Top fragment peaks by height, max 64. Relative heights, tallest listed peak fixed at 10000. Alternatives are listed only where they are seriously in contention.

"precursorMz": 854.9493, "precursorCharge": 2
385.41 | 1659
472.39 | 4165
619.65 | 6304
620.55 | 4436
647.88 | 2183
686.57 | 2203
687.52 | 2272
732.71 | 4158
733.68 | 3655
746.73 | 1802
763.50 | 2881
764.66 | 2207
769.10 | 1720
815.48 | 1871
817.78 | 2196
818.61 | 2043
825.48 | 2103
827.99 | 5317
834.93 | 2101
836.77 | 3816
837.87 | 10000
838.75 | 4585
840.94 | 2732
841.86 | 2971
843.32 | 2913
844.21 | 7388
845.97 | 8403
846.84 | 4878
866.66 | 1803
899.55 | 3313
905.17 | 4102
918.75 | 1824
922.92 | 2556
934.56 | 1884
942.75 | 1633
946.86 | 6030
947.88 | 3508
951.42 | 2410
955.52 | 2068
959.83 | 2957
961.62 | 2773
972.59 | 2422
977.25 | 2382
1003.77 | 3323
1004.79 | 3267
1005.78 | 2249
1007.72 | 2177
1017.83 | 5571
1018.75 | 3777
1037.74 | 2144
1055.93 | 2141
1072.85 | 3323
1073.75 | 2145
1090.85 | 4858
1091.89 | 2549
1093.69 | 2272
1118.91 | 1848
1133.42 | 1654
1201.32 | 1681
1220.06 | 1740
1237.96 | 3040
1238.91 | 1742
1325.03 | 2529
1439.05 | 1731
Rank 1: GEYNDLATLLFSLPR 0.99
PTMs: none
Chemical formula: C78H121N19O24
Mass error: +0.5 ppm
Explained intensity: 24%
Backbone bonds with an ion: 6 of 14
Order not shown by the fragments: G1-L6, T8-L9, L13-R15
Peak annotations:
| m/z | ion |
|---|---|
| 619.65 | y5 |
| 946.86 | y8 |
| 1017.83 | y9 |
| 1090.85 | b10 |
| 732.71 | y6 |
| 1018.75 | y9+i |
| 947.88 | y8+i |
| 1237.96 | b11 |
| 763.50 | b7 |
| 1091.89 | b10+i |
| 1325.03 | b12 |
| 1238.91 | b11+i |
| 385.41 | y3 |

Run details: Sample: Selaginella moellendorffii. Sample conditions: run type: fraction series; material: green tissue; extract: native protein extract, size exclusion chromatography; fraction: SEC fraction 04. The digesting enzyme was trypsin. The instrument in this experiment was Orbitrap Fusion Lumos. Fragment masses are of low resolution, good to about 0.5 m/z.